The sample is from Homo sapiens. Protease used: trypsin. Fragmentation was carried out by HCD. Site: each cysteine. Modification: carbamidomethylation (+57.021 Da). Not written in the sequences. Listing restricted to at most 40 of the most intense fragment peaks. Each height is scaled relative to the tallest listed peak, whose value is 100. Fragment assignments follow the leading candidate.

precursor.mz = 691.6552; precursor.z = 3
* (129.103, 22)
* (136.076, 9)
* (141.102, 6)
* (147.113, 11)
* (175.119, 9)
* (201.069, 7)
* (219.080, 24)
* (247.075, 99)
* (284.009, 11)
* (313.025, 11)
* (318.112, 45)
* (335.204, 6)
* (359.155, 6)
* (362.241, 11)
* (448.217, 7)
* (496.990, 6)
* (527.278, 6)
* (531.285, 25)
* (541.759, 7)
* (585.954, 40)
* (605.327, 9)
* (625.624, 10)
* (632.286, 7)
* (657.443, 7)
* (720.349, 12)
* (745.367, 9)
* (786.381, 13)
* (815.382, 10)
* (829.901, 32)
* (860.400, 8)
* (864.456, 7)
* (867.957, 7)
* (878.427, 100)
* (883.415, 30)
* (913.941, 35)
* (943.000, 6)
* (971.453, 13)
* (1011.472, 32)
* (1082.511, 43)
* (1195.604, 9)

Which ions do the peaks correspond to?
  878.43 y16^2+
  247.08 b2
  318.11 b3
  1082.51 y9
  585.95 y16^3+
  913.94 y17^2+
  1011.47 y8
  829.90 y15^2+
  883.42 y7
  219.08 a2
  129.10 y1-H2O
  971.45 y18^2+
  786.38 y14^2+
  720.35 y6
  147.11 y1
  362.24 y3
  136.08 Imm-Y
  1195.60 y10
  605.33 y5
  541.76 y9^2+
  359.16 internal PSSS

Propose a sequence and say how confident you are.
MDAPSSSTTLAQYDNESKK
Certainty: very high